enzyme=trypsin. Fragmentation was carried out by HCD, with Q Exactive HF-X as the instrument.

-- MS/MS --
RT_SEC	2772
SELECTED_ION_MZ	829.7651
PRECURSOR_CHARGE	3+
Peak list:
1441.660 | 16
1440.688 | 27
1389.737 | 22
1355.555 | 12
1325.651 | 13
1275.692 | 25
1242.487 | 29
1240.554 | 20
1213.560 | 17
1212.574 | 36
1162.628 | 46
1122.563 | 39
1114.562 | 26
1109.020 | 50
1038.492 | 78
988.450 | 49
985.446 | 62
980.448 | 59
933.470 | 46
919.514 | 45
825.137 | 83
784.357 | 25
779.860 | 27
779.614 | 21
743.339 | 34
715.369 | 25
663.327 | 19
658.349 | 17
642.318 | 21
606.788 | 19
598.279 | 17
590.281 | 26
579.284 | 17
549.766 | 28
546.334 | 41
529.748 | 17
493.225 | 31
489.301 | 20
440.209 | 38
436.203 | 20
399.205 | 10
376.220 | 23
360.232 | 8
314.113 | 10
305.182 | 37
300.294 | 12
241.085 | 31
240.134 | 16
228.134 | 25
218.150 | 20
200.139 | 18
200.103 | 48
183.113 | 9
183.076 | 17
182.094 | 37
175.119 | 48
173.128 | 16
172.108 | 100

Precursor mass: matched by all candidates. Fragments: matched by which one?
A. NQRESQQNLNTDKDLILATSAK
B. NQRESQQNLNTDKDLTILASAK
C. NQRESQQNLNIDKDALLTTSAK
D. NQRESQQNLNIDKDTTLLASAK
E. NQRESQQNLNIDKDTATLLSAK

NQRESQQNLNIDKDTTLLASAK, labeled D.

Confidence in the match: very strong
Ion assignments:
| m/z | ion |
|---|---|
| 218.150 | y2 |
| 305.182 | y3 |
| 376.220 | y4 |
| 489.301 | y5 |
| 919.514 | y9 |
| 1162.628 | y11 |
| 1275.692 | y12 |
| 1389.737 | y13 |
| 399.205 | b3 |
| 743.339 | b6 |
| 436.203 | b7(2+) |
| 985.446 | b8 |
| 493.225 | b8(2+) |
| 549.766 | b9(2+) |
| 1212.574 | b10 |
| 606.788 | b10(2+) |
| 1325.651 | b11 |
| 663.327 | b11(2+) |
| 1440.688 | b12 |
| 200.139 | y2-18 |
| 1114.562 | y20-17(2+) |
| 598.279 | b10-17(2+) |